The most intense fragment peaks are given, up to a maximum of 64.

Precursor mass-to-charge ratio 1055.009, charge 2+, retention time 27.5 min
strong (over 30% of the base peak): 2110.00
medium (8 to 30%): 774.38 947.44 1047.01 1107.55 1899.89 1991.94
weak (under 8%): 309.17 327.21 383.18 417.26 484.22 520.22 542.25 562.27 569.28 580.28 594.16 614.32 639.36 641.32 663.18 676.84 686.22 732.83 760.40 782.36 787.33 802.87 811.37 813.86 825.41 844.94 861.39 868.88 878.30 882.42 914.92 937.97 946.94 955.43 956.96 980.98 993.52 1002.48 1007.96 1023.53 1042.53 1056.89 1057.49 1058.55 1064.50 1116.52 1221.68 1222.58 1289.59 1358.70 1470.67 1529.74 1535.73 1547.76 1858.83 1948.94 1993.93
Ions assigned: {"y5": 562.27, "y9": 1002.48, "y10": 1116.52, "y13": 1470.67, "b8": 639.36, "b12": 1107.55, "b16": 1547.76, "b20": 1991.94, "b16-H2O": 1529.74}
Best candidate: VAGVPTGGPQENPM[+15.9949]PVTDEVV - 0.65; alternatively VAGVPTGGPQENPMP[+15.9949]VTDEVV - 0.15; alternatively VAGVPTGGPQENP[+15.9949]MPVTDEVV - 0.05
These differ only in where the modification sits.

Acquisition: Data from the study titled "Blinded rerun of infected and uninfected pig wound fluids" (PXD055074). The sample originates from Sus scrofa domesticus. The sample: material: wound fluid from dressing; time: 24 hours post infection (day 1); extract: endogenous peptides (30 kDa filtrate). Enzyme: trypsin. These spectra were measured on timsTOF HT.